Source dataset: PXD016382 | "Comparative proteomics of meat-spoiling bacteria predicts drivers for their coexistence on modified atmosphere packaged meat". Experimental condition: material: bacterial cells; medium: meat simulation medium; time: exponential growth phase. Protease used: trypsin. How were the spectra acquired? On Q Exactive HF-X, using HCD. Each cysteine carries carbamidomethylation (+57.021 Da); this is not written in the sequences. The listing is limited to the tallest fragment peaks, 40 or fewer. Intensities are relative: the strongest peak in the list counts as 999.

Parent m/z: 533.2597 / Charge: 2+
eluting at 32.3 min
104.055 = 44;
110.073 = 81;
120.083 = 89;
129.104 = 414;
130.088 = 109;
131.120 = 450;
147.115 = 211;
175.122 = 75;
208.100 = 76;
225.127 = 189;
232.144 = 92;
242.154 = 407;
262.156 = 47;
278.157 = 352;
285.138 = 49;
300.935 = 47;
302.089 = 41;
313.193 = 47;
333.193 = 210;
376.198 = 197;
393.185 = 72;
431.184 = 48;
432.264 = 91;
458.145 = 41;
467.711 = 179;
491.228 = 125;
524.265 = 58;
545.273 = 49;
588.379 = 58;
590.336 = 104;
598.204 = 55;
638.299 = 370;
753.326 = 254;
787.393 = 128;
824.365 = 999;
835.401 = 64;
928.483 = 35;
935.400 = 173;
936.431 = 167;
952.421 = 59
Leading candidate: LQADFDNSR
Estimated confidence: very strong
Mods: none | Mass error: +15.2 ppm | Matched intensity: 50% | Backbone bonds with an ion: 8 of 8 | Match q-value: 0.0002 | From protein: Protein GrpE (grpE, A0A1D2LDY7) | Location: 61-69 | Protein's organism: Brochothrix thermosphacta | Order not shown by the fragments: none
Identified fragments: 824.365 y(7)+, 242.154 b(2)+, 638.299 y(5)+, 753.326 y(6)+, 376.198 y(3)+, 225.127 b(2)-NH3+, 467.711 y(8)-H2O++, 935.400 y(8)-NH3+, 491.228 y(4)+, 120.083 immonium F, 175.122 y(1)+, 952.421 y(8)+, 313.193 b(3)+, 262.156 y(2)+